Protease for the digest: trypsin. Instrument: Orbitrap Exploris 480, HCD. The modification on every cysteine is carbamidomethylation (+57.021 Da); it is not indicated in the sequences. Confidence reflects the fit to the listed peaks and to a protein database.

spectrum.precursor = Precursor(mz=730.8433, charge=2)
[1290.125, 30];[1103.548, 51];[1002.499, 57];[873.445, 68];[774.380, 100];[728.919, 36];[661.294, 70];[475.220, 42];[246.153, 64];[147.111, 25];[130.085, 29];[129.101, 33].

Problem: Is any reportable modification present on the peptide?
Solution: No reportable modification.

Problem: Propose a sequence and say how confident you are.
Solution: AGNDTEVLWNDAR (prob. 99%)

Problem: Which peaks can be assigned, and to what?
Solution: 246.153 is y2, 475.220 is y4, 661.294 is y5, 774.380 is y6, 873.445 is y7, 1002.499 is y8